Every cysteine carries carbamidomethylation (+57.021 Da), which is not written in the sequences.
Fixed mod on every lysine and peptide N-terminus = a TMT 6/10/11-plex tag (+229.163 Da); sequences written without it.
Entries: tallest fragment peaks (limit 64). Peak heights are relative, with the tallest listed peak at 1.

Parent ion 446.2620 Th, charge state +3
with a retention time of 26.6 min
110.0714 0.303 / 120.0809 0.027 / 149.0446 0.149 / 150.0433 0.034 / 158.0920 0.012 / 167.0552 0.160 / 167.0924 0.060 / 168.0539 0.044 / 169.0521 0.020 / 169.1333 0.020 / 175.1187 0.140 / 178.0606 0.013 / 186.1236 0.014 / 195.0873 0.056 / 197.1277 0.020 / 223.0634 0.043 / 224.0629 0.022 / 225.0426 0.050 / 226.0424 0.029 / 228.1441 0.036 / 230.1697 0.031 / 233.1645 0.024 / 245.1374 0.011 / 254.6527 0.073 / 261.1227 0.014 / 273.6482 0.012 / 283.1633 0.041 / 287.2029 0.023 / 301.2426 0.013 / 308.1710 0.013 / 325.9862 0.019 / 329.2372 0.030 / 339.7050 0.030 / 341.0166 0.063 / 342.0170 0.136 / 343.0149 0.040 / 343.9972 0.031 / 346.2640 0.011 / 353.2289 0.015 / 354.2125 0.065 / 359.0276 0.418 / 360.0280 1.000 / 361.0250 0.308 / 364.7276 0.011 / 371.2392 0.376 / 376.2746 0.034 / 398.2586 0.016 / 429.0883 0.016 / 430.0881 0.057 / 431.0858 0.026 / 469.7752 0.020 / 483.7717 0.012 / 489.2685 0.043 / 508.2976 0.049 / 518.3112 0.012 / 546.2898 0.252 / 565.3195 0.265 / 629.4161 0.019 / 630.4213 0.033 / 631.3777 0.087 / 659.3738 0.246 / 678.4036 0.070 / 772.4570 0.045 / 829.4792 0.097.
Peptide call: VCGLIGHPVR
ID confidence: 0.99
PTMs: only the fixed ones | Elemental formula: C56[13C]4H102N17[15N]O14S | Theoretical neutral mass: 1335.7648 Da | Share of listed intensity explained: 43% | Bonds covered: 8 of 9 | Protein match: Shikimate dehydrogenase (NADP(+)) (aroE, A0ABX6NK50) | Location: 14-23 | Measured neutral mass: 1335.764 Da | Order not fixed by the main ion series: P8-V9
Labelled peaks:
ion	m/z
y1+	175.12
y3+	371.24
y3++	186.12
y4+	508.30
y4++	254.65
y5+	565.32
y5++	283.16
y6+	678.40
y6++	339.71
b1+	329.24
b2+	489.27
b3+	546.29
b4+	659.37
b5+	772.46
b6+	829.48
b7++	483.77
y1-NH3+	158.09
y3-H2O+	353.23
y3-NH3+	354.21
a1+	301.24
a4+	631.38
internal IGH	308.17
Imm-H	110.07
tag ion	230.17

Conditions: The sample material stems from Oceanidesulfovibrio marinus. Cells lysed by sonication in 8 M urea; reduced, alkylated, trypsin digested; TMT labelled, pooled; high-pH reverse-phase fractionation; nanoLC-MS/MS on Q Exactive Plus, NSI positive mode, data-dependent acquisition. Sample conditions: run type: fraction series; strain: CS1; material: cells. The protease here was trypsin. How were the spectra acquired? On Q Exactive Plus, using HCD.